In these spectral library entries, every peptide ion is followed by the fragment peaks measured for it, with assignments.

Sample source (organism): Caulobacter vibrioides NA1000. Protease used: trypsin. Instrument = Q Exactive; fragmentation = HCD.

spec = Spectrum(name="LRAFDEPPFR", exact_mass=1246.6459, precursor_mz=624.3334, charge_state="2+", m_z=[87.056,87.100,88.040,89.060,101.071,102.055,104.053,110.071,112.051,112.076,112.087,113.071,115.087,116.070,120.081,127.086,129.066,129.093,129.102,130.065,130.086,133.086,136.061,136.075,141.065,141.102,143.081,143.118,147.113,152.057,155.081,157.096,157.108,157.133,158.092,159.076,159.091,166.061,169.096,171.112,173.092,173.128,175.119,181.096,183.149,185.128,185.164,187.070,187.107,187.144,197.128,199.107,199.180,201.086,201.123,204.133,207.112,211.143,212.103,215.139,216.098,226.118,226.154,227.174,228.133,229.117,244.164,246.156,246.180,251.150,253.165,288.202,294.181,315.686,341.219,348.070,428.036,516.292,593.320,603.324,615.336,645.333,661.333,687.327,710.364,711.338,712.349,723.376,731.337,732.368,760.373,761.388,762.379,775.371,829.418,866.445,874.417,978.460,1016.158,1016.399], rel=[13,13,13,5,32,30,20,99,38,5,17,4,30,5,98,5,11,5,100,11,44,14,93,63,5,12,14,13,55,20,11,10,10,23,14,11,13,5,13,12,6,11,90,5,18,12,10,6,29,6,10,6,10,4,13,6,6,6,6,13,10,9,5,10,5,6,10,5,6,4,26,5,9,11,5,16,21,85,5,63,5,48,5,5,6,5,6,5,5,45,12,5,5,5,5,5,5,11,11,14], label=["","","imm D","","","imm E","","","","","imm R-NH3","","","","imm F","","","","","","","","","","","","","","","","","","y1-H2O","","y1-NH3","","","","","","","","y1","","","","","","","","","","","","","","","","","","","","","","","","","","","","b2-NH3","","","","","","","y4","","b5","","y5","","","","","","","","b6","y6","","","","b7","","","y8","",""])
Reliability: 99%

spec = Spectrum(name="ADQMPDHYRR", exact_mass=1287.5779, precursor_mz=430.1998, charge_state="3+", m_z=[91.058,98.060,98.984,101.071,102.055,104.053,110.071,111.117,112.051,112.087,113.071,115.087,116.071,120.081,127.086,129.066,129.102,130.086,133.061,136.062,136.075,141.066,147.113,152.056,157.043,157.108,159.058,159.076,159.091,167.056,167.081,175.119,184.108,187.071,201.080,208.953,210.950,213.087,214.100,223.627,232.111,244.092,273.137,281.812,289.160,297.119,307.663,315.128,316.174,318.921,320.919,325.162,330.058,333.181,335.133,338.175,341.017,341.141,344.974,357.674,359.028,361.027,362.174,373.687,374.670,387.130,389.207,392.199,394.004,403.864,406.196,410.025,411.848,412.013,413.210,413.702,415.036,422.214,428.035,428.262,475.238,485.744,486.243,487.734,492.225,532.256,534.250,534.746,542.757,543.252,549.757,551.762,561.921,600.770,609.280,631.340,826.390,843.415,1011.241,1011.503], rel=[6,5,100,30,8,5,18,29,23,11,5,12,4,9,4,4,23,11,7,82,8,46,11,13,5,6,5,28,7,8,12,45,9,29,5,61,23,5,4,5,5,14,4,7,7,4,4,13,87,11,14,5,4,8,4,5,4,4,9,6,40,11,12,5,4,9,6,4,10,10,4,20,35,17,12,11,4,61,22,7,8,4,7,33,4,4,7,7,14,31,4,27,6,6,15,8,4,4,5,4], label=["","","","imm Q","","imm M","imm H","","","imm R-NH3","","","","","","","","","","","imm Y","","","","","y1-H2O","","a2","","","","y1","","b2","","","","","","","","","","","","b3-H2O","y4-NH3^2+","b3","y4^2+","","","","","","","","","","","","","","","y5^2+","","","","","","","","","","","y6-H2O^2+","y6-NH3^2+","","y6^2+","","","","","","y7^2+","","","","","y8-H2O^2+","y8-NH3^2+","","y8^2+","","","y9^2+","y4","y6-NH3","y6","",""])
Reliability: 99%

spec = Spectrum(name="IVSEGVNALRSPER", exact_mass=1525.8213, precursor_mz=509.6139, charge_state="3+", m_z=[110.071,111.117,112.051,112.087,115.087,116.070,120.081,127.050,129.102,129.112,130.065,130.086,136.061,136.075,143.118,145.060,147.113,152.056,155.081,157.096,157.133,158.092,159.076,159.091,169.133,171.112,172.075,173.128,175.072,175.087,175.119,183.149,185.165,187.071,187.107,194.624,199.108,205.097,213.159,217.079,217.098,218.149,228.170,234.123,235.105,245.092,246.155,249.123,262.118,272.171,274.102,274.186,276.167,286.150,294.182,303.176,319.139,329.181,345.174,375.239,393.697,401.217,426.218,428.034,432.707,433.208,452.237,457.229,492.229,506.246,511.232,513.314,525.285,549.806,561.282,570.341,570.787,590.286,598.290,614.324,614.827,638.313,648.827,649.324,657.840,688.350,698.362,698.869,699.377,707.376,738.386,740.386,742.339,756.398,864.406,913.453,925.479,1014.950,1015.203,1015.373], rel=[10,2,9,2,3,4,36,1,43,1,6,7,14,22,3,1,10,8,1,4,1,3,2,1,2,3,1,1,1,3,29,3,46,2,6,3,1,3,14,1,8,4,1,40,1,3,1,3,11,2,1,2,5,3,1,4,4,1,1,3,2,1,3,1,3,3,1,5,3,3,1,5,4,11,4,20,3,4,1,4,5,5,3,3,100,3,1,3,9,15,1,3,1,43,5,7,2,3,3,1], label=["","","","imm R-NH3","","","","","","imm R","","","","","","","","","","","","y1-NH3","","","","","","","","","y1","","a2","","","","","","b2","","","","","","","","","","","","int. SEG","","","y2-H2O","","","","","","","","y3","","","","","","","","","","","","y10^2+","","","","","","y11^2+","y11^2+ iso1","","y12-H2O^2+","y12-NH3^2+","y12^2+","","y13-H2O^2+","y13-NH3^2+","b7","y13^2+","","","","","","","y8-NH3","","",""])
Reliability: 99%

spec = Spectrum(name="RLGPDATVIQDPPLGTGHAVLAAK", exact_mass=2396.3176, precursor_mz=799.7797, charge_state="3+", m_z=[175.119,186.087,187.072,214.082,218.150,227.065,235.118,242.149,244.092,246.155,248.159,285.155,289.186,306.048,312.048,313.150,330.059,347.189,357.175,367.199,396.721,402.273,405.728,411.215,415.729,420.220,428.036,462.270,469.257,479.758,482.270,507.791,539.293,567.832,571.244,572.290,572.377,607.351,607.858,609.339,616.361,616.959,624.343,678.325,691.355,693.368,698.844,710.373,711.377,730.366,737.428,738.869,751.377,766.434,767.448,782.445,790.654,794.396,794.659,795.406,796.183,796.590,801.391,810.448,812.449,833.395,837.381,839.428,840.440,843.892,867.504,874.447,898.459,919.478,922.451,923.537,924.547,925.521,928.447,936.467,937.506,963.419,965.488,970.174,981.423,982.452,986.506,1014.184,1014.520,1019.471,1037.612,1051.582,1085.604,1113.445,1114.469,1134.672,1149.596,1166.615,1231.719,1346.742], rel=[4,13,3,4,7,3,9,4,8,4,9,4,3,3,4,3,8,3,10,5,4,3,3,3,4,7,4,3,3,4,11,3,12,10,3,3,3,4,4,8,100,4,4,3,3,8,3,5,14,4,4,9,3,9,3,4,4,4,11,9,4,3,3,44,3,4,3,9,10,3,4,8,3,3,4,20,25,11,3,8,31,4,3,4,3,4,4,3,15,4,3,13,4,4,3,24,4,78,34,7], label=["","","int. DA","","y2","","","int. IQ","int. QD","","","","y3","","","","","b7-H2O^2+","int. IQD","","b8-H2O^2+","y4","b8^2+","","","","","b9^2+","","","","","b5","y12^2+","","","y6","y13-H2O^2+","y13-H2O^2+ iso1","","y13^2+","","","","","b7-H2O","","","b7","","","","","","","","","","","","","","","b8","","","","","","","y9","","","","","b9","","","","","","","","","","","","","","","y11","b10","","","","y12","b11-NH3","b11","y13","y14"])
Reliability: 99%